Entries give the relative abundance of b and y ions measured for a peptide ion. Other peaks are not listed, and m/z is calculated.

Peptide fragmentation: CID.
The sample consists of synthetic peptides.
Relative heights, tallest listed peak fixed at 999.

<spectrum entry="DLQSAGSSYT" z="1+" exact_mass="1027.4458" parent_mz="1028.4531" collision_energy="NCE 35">
<peak_mz>357.177 444.209 515.246 572.267 585.251 659.299 672.284 746.332 800.342 909.395 913.426</peak_mz>
<h>16 16 81 113 129 226 210 322 113 999 16</h>
<assignment>"b3+" "b4+" "b5+" "b6+" "y6+" "b7+" "y7+" "b8+" "y8+" "b9+" "y9+"</assignment>
</spectrum>

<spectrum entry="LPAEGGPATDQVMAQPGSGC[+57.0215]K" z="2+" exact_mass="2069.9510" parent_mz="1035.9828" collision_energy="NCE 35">
<peak_mz>364.165 411.224 451.197 468.245 508.218 525.267 581.771 605.271 693.357 733.330 773.853 794.404 802.364 804.367 830.875 895.396 909.431 930.914 935.407 979.441 1136.558 1162.534 1267.599 1277.561 1338.636 1378.609 1449.646 1466.694 1546.699 1563.747 1603.720 1620.769 1660.742 1707.801 1789.784 1860.822</peak_mz>
<h>20 30 20 20 30 40 10 999 50 90 30 40 20 240 50 40 220 40 370 200 160 200 90 170 140 180 130 559 210 30 80 30 160 30 20 30</h>
<assignment>"y3+" "b4+" "y4+" "b5+" "y5+" "b6+" "y11++" "y6+" "b8+" "y7+" "y15++" "b9+" "y16++" "y8+" "y17++" "y18++" "b10+" "y19++" "y9+" "y20++" "b12+" "y11+" "b13+" "y12+" "b14+" "y13+" "y14+" "b15+" "y15+" "b16+" "y16+" "b17+" "y17+" "b18+" "y18+" "y19+"</assignment>
</spectrum>

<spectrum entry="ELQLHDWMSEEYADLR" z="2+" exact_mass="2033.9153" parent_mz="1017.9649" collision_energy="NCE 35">
<peak_mz>288.203 371.193 403.230 474.267 484.277 570.761 621.336 637.330 736.362 766.373 776.330 832.872 895.416 896.902 922.442 930.909 953.444 982.448 1053.482 1113.488 1140.514 1269.557 1299.567 1398.599 1414.594 1551.653 1561.663 1632.700 1664.737 1747.727 1860.811</peak_mz>
<h>225 100 75 100 50 25 250 275 275 225 524 325 225 175 275 25 300 799 275 599 75 100 849 175 999 624 100 75 125 524 50</h>
<assignment>"y2+" "b3+" "y3+" "y4+" "b4+" "b9++" "b5+" "y5+" "b6+" "y6+" "y12++" "y13++" "y7+" "y14++" "b7+" "b15++" "y15++" "y8+" "b8+" "y9+" "b9+" "b10+" "y10+" "b11+" "y11+" "y12+" "b12+" "b13+" "y13+" "b14+" "b15+"</assignment>
</spectrum>